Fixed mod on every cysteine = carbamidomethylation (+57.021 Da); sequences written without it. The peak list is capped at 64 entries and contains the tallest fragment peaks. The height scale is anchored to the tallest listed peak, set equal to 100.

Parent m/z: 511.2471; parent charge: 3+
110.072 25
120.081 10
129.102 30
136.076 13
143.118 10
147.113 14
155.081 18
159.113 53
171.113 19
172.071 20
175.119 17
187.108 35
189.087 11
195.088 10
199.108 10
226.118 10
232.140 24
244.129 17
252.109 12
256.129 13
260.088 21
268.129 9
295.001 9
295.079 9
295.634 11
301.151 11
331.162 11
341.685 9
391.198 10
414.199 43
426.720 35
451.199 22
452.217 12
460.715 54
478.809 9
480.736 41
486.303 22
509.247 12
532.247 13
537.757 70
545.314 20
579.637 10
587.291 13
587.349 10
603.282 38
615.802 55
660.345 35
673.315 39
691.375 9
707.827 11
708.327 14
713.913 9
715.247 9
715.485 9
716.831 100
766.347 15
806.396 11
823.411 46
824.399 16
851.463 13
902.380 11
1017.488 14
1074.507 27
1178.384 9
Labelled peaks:
mz,ion
716.831,y12++
537.757,y8++
615.802,y10++
159.113,a2+
823.411,y5+
480.736,y6++
673.315,y11++
660.345,y4+
187.108,b2+
1074.507,y8+
110.072,imm. H
260.088,int(SDG)
545.314,y3+
175.119,y1+
708.327,y12-H2O++ M+1
1017.488,y7+
136.076,imm. Y
587.291,y9++
252.109,int(GGH)
509.247,y7++
707.827,y12-H2O++
195.088,int(GH)
Top candidate: VSDGVGGHYDQK[+114.0429]R
Probability correct: 0.99
Molecular formula: C63H98N22O23
Monoisotopic mass: 1530.7175 Da
Matched intensity: 51%
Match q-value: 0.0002
Organism: Phaffia rhodozyma
Measured neutral mass: 1530.719 Da
Order taken from the database: Q11-K12

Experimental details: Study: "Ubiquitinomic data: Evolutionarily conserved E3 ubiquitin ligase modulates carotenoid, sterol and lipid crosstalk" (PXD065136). Sampled organism(s): Phaffia rhodozyma. enzyme=trypsin. Mass spectrometer Q Exactive HF-X, fragmentation HCD.